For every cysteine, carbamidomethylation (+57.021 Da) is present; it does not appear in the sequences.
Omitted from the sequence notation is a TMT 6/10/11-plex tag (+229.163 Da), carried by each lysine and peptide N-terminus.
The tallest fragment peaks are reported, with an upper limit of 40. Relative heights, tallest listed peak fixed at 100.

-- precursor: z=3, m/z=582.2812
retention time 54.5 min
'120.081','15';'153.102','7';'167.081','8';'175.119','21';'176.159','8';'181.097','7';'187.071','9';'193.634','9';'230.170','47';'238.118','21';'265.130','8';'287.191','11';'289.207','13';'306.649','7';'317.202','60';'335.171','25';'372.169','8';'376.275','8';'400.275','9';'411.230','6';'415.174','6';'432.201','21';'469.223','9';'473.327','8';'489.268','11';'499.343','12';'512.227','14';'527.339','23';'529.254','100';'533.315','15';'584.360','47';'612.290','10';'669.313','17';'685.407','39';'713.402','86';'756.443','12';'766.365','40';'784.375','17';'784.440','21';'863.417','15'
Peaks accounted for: y1+ +R 175.119 | y3+ +PC 432.201 | y4+ +P 529.254 | y4++ 265.130 | b1+ +S 317.202 | b3+ +PL 527.339 | b4+ +G 584.360 | b5+ +E 713.402 | b6+ +A 784.440 | y3-NH3+ 415.174 | y4-NH3+ 512.227 | y5-H3PO4+ 612.290 | y5-H3PO4++ 306.649 | y6-H3PO4+ 669.313 | y7-H3PO4+ 766.365 | y8-H3PO4+ 863.417 | a1+ 289.207 | a3+ 499.343 | a5+ 685.407 | a6+ 756.443 | internal GE 187.071 | tag ion 230.170
Best hit: SPLGEAPPGT(ph)PPCR (near certain)
Modified residues: phosphorylation on T10 | Monoisotopic mass: 1743.8218 Da | Mass error: -0.0 ppm | Cleavages seen: 8 of 13 | Organism: Homo sapiens | Order taken from the database: P2-L3, P7-T10, P12-C13

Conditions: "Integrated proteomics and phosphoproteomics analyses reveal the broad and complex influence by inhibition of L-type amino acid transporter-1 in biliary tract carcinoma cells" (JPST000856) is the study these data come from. Taxonomy: Homo sapiens. The sample: strain: KKU-100; material: biliary tract cancer cells; extract: IMAC phosphopeptide enrichment. The peptides come from proteins digested with trypsin. The instrument in this experiment was Q Exactive.